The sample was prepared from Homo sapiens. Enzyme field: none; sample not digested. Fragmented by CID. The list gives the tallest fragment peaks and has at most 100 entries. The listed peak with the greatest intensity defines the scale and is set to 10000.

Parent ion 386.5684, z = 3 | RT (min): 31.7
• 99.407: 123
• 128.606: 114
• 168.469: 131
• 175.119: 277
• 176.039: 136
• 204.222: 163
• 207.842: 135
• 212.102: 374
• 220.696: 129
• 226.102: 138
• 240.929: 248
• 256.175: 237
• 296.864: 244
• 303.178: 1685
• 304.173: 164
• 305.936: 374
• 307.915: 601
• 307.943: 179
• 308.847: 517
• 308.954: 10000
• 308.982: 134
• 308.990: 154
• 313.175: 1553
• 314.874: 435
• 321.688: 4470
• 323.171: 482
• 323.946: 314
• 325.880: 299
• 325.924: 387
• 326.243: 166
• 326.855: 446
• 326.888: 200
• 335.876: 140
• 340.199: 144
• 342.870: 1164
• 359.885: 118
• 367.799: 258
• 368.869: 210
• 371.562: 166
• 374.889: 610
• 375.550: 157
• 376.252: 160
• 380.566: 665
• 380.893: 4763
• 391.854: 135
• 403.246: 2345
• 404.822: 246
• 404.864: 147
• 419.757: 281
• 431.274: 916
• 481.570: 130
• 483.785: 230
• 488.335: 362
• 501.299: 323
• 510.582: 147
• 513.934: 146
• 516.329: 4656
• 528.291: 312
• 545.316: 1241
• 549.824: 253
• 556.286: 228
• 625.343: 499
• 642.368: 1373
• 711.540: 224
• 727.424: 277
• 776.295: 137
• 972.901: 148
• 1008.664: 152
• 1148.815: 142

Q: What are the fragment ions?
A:
175.119	y1
303.178	y2
431.274	y3
545.316	y4
642.368	y5
321.688	y5(2+)
501.299	y8(2+)
256.175	b2
403.246	b3
516.329	b4
727.424	b6
528.291	y4-NH3
625.343	y5-NH3
313.175	y5-NH3(2+)
483.785	b8-NH3(2+)
488.335	a4
380.566	precursor-H2O(3+)
380.893	precursor-NH3(3+)
212.102	internal PN
340.199	internal PNK

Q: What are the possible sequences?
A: RVFLPNKQR
How sure: 99%
Other candidates: none found

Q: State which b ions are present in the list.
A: b2, b3, b4 and b6.

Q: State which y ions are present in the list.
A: y1, y2, y3, y4, y5 and y8.

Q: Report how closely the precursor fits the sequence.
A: The theoretical m/z is 386.5682, which gives an error of +0.4 ppm.

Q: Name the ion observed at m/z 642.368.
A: The annotation at m/z 642.368 is y5, which stands for the last 5 residues (PNKQR), charge 1+.